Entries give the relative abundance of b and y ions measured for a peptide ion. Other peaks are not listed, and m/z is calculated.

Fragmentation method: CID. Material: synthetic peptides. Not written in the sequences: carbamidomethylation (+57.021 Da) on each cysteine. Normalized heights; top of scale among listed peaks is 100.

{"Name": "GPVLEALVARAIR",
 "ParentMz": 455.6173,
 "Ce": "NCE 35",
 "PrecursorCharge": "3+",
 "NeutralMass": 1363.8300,
 "mz": [155.0815,254.1499,343.2270,367.2340,399.7690,435.2876,496.2766,499.8089,556.3510,605.8851,680.3978],
 "int": [7,9,9,7,4,18,2,64,100,50,2],
 "ion": ["b2","b3","y6++","b4","y7++","y8++","b5","y9++","y10++","y11++","b7"]}

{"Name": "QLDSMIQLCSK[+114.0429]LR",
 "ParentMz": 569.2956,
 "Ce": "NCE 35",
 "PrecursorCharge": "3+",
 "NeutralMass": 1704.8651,
 "mz": [175.1190,242.1499,265.6741,288.2030,309.1901,357.1768,389.2054,444.2089,445.7475,509.7768,530.3409,575.2494,617.3729,631.8391,675.3550,688.3334,709.8420,732.8685,766.3840,777.4036,789.4105,816.3920,890.4877,929.4761,1018.5462],
 "int": [13,25,4,34,15,5,52,3,85,74,25,6,79,49,49,11,5,77,3,100,6,9,79,3,8],
 "ion": ["y1","b2","y3++","y2","y4++","b3","y5++","b4","y6++","y7++","y3","b5","y4","y9++","y10++","b6","b11++","y11++","b12++","y5","y12++","b7","y6","b8","y7"]}

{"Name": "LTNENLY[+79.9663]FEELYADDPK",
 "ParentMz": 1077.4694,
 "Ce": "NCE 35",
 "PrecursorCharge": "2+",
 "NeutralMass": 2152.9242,
 "mz": [329.1819,359.1925,458.2245,474.2195,475.7269,540.2482,545.2566,572.2675,613.7824,685.3515,708.3199,821.4039,848.8607,913.3820,928.3812,950.4465,970.4035,1020.9274,1079.4891,1204.4922,1226.5576,1333.5348,1446.6189,1469.5873,1582.6713,1609.6821,1680.7192,1696.7142,1795.7462,1910.7732,1939.7997],
 "int": [2,4,9,5,6,3,41,8,5,14,64,31,6,6,35,33,27,17,3,16,100,14,30,97,36,21,5,36,16,24,3],
 "ion": ["b3","y3","b4","y4","y8++","y9++","y5","b5","y10++","b6","y6","y7","y13++","y14++","b7","y8","y15++","y16++","y9","b9","y10","b10","b11","y11","y12","b12","b13","y13","b14","b15","y15"]}

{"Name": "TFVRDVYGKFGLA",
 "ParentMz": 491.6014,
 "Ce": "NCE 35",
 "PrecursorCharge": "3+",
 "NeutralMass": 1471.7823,
 "mz": [249.1234,260.1605,296.6763,310.1635,359.6978,378.2080,427.7422,441.2294,469.7402,485.2556,504.2929,535.3239,563.3062,592.3453,612.8404,619.3198,635.8326,686.3746,692.3746,718.3882,755.4086,854.4771,881.4516],
 "int": [13,2,2,3,19,19,26,15,18,2,3,2,5,27,100,6,2,10,27,15,23,3,3],
 "ion": ["b2","y3","y6++","b5++","b6++","y7++","y8++","b7++","b8++","y9++","b4","y5","y10++","y6","y11++","b5","b11++","y12++","b12++","b6","y7","y8","b7"]}

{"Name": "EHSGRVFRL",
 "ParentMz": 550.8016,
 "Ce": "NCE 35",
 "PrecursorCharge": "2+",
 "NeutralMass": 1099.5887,
 "mz": [267.1088,267.6736,288.2030,354.1408,417.7509,435.2714,485.2543,486.2803,534.3398,567.2634,666.3318,690.4410,813.4002],
 "int": [4,1,2,1,5,4,59,100,9,1,1,2,2],
 "ion": ["b2","y4++","y2","b3","y7++","y3","b8++","y8++","y4","b5","b6","y5","b7"]}

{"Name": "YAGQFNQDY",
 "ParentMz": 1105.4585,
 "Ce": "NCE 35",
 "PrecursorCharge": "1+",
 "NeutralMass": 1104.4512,
 "mz": [420.1878,425.1667,539.2096,567.2562,681.2991,686.2780,809.3577,814.3366,871.3581,924.3846,942.3952],
 "int": [5,4,14,17,21,23,38,6,41,100,7],
 "ion": ["b4","y3","y4","b5","b6","y5","b7","y6","y7","b8","y8"]}

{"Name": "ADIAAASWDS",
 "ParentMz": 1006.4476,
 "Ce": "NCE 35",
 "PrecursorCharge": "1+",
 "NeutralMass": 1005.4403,
 "mz": [371.1925,407.1561,442.2296,494.1881,513.2667,565.2253,600.2988,636.2624,707.2995,786.3781,820.3835,901.4050],
 "int": [3,1,12,3,31,9,30,15,8,64,4,100],
 "ion": ["b4","y3","b5","y4","b6","y5","b7","y6","y7","b8","y8","b9"]}

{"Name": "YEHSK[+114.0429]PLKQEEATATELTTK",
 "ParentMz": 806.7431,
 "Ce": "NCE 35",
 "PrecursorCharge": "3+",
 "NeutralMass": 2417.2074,
 "mz": [248.1605,259.1057,293.1132,349.2082,380.1747,430.1721,432.7373,462.2922,468.2558,485.2431,517.2042,549.2905,591.3348,597.2985,613.3198,661.3277,677.8411,692.3825,725.3752,742.3624,759.3420,763.4196,777.8810,781.9172,828.4048,830.4436,864.4673,914.4472,935.5044,951.5126,969.4789,978.9685,995.0286,1035.5105,1063.5580,1064.5470,1086.0344,1097.5739,1128.0793,1136.5582,1193.5896,1321.6482],
 "int": [2,2,3,8,2,21,5,10,2,5,8,15,11,7,49,7,82,44,31,89,66,48,41,20,25,77,100,11,51,31,31,25,52,21,36,49,21,13,8,7,25,10],
 "ion": ["y2","b4++","b2","y3","b5++","b3","y8++","y4","y9++","b7++","b4","b8++","y5","y11++","b9++","y12++","b10++","y6","y13++","b11++","b5","y7","b12++","y14++","b13++","y15++","y8","b15++","y9","y16++","b7","b16++","y17++","b17++","y18++","y10","b18++","b8","y19++","b19++","y11","y12"]}

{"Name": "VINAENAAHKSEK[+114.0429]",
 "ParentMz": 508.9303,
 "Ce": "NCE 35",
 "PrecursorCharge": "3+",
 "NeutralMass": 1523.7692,
 "mz": [213.1598,327.2027,398.2398,499.7543,564.2756,599.7942,656.8157,713.3577],
 "int": [12,3,1,1,8,20,100,9],
 "ion": ["b2","b3","b4","y8++","y9++","y10++","y11++","y12++"]}

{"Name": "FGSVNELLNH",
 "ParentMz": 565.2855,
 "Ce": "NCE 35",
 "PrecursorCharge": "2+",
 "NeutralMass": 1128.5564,
 "mz": [205.0972,270.1197,292.1292,383.2037,391.1976,463.2405,491.7513,496.2878,505.2405,625.3304,634.2831,739.3734,747.3672,838.4418,860.4512,925.4738,974.4942,982.4952],
 "int": [11,17,14,36,8,11,6,44,6,28,6,100,8,19,6,22,6,11],
 "ion": ["b2","y2","b3","y3","b4","y8++","y9++","y4","b5","y5","b6","y6","b7","y7","b8","y8","b9","y9"]}

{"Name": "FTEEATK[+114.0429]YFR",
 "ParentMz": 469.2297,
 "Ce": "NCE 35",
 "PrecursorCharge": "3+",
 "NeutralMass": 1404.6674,
 "mz": [175.1190,243.1290,249.1234,322.1874,364.1979,378.1660,414.7218,450.2403,461.2193,485.2507,507.2086,514.7616,542.7509,578.2457,579.2829,616.2852,629.8068,679.2933,727.3886,828.4363,899.4734,921.4312],
 "int": [11,21,34,37,56,4,37,84,11,100,13,13,4,14,96,7,62,9,12,3,3,1],
 "ion": ["y1","y3++","b2","y2","y4++","b3","y5++","y6++","b7++","y3","b4","y7++","b8++","b5","y8++","b9++","y9++","b6","y4","y5","y6","b7"]}

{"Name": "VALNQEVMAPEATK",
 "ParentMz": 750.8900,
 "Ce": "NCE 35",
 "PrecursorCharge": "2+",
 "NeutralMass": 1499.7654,
 "mz": [248.1605,284.1969,319.1976,398.2398,448.2402,526.2984,545.2930,552.2737,609.2952,616.3301,655.3409,665.8372,701.3558,846.4390,885.4499,956.4870,975.4816,1103.5402,1182.5823,1217.5830,1253.6195,1330.6671,1354.6671],
 "int": [2,2,6,4,2,6,100,3,10,56,11,24,4,44,17,35,37,15,3,14,3,3,4],
 "ion": ["y2","b3","y3","b4","y4","b5","y5","y10++","y11++","y6","b6","y12++","y13++","y8","b8","b9","y9","y10","b11","y11","b12","y12","b13"]}

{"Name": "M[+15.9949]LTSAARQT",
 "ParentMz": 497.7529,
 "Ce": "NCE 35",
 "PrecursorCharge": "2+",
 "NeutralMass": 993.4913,
 "mz": [248.1241,261.1267,362.1744,374.1945,404.2252,424.2352,438.2238,449.2065,475.2623,520.2436,546.2994,591.2807,633.3315,734.3792,747.3818,847.4632],
 "int": [6,75,34,6,41,22,100,25,75,19,25,12,94,100,22,6],
 "ion": ["y2","b2","b3","b7++","y3","y8++","b8++","b4","y4","b5","y5","b6","y6","y7","b7","y8"]}

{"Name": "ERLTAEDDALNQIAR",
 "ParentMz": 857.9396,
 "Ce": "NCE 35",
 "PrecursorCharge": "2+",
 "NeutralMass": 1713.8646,
 "mz": [286.1510,359.2401,399.2350,465.7118,487.2987,500.2827,557.7724,571.3198,572.7833,601.3416,614.7938,658.8257,678.8231,700.3624,714.4257,715.3677,735.3652,770.8837,785.4628,793.4183,815.3893,900.4897,930.4163,1001.4534,1015.5167,1114.5375,1144.5593,1215.5964,1228.5804,1316.6440,1356.6390,1429.7281,1469.7230,1540.7601],
 "int": [3,5,2,2,3,2,1,3,1,7,2,2,6,12,6,2,2,1,100,73,60,70,69,5,19,7,8,9,4,8,4,10,2,10],
 "ion": ["b2","y3","b3","b8++","y4","b4","b10++","b5","y10++","y5","b11++","y12++","b12++","b6","y6","y13++","b13++","b14++","y7","y14++","b7","y8","b8","b9","y9","b10","y10","y11","b11","y12","b12","y13","b13","b14"]}